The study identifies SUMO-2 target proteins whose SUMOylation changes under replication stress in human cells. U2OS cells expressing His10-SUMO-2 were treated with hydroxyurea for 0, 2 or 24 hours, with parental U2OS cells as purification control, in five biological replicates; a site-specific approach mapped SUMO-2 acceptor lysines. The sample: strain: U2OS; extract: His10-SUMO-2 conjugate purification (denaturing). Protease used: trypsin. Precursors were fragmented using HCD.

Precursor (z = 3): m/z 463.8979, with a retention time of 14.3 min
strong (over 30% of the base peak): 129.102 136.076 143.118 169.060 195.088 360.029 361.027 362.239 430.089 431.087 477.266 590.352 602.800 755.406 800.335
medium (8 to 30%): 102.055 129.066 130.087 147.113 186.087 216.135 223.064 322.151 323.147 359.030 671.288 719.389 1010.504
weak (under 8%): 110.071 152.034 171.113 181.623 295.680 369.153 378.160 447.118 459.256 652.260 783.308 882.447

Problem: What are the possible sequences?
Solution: GQGHQYELN(deam)SKK, probability 0.99

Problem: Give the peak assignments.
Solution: Imm-E at 102.06, Imm-H at 110.07, y1-H2O at 129.10, y1-NH3 at 130.09, Imm-Y at 136.08, y1 at 147.11, b2-NH3 at 169.06, y3(2+) at 181.62, b2 at 186.09, internal GH at 195.09, internal SK at 216.14, y5(2+) at 295.68, internal QGH at 323.15, y3 at 362.24, y4-H2O at 459.26, y4 at 477.27, y5 at 590.35, y10(2+) at 602.80, b6 at 671.29, y6 at 719.39, b7-NH3 at 783.31, b7 at 800.34, y7 at 882.45, y8 at 1010.50

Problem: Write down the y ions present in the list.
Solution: y1, y3, y4, y5, y6, y7, y8 and y10.